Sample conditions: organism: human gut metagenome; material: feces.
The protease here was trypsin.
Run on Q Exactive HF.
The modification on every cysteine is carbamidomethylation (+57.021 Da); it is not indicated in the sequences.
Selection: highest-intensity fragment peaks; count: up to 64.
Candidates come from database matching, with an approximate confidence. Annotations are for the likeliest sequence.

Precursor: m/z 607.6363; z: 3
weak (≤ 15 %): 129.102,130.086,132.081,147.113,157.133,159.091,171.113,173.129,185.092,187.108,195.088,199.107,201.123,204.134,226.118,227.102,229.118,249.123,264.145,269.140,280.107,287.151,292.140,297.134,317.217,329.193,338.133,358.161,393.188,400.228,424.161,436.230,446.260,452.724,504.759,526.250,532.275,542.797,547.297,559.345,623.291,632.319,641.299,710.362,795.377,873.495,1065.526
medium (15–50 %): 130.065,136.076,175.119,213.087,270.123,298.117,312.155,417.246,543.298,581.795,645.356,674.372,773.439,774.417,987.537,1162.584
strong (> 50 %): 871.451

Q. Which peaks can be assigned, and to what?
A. 871.45 is y7; 581.80 is y10^2; 1162.58 is y10; 175.12 is y1; 417.25 is y3; 298.12 is b2-17; 645.36 is y5; 292.14 is int PGH; 287.15 is a2; 795.38 is b8-18; 504.76 is y8^2; 632.32 is y11^2; 297.13 is b2-18; 436.23 is y7^2; 159.09 is Imm-W; 1065.53 is y9; 641.30 is b6-18; 393.19 is int TPGH; 358.16 is int ELD; 532.28 is y4

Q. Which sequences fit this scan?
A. QWGSVTPGHPELDLER [0.99]

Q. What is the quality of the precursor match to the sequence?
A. By calculation the m/z is 607.6357, which means an error of +1.0 ppm.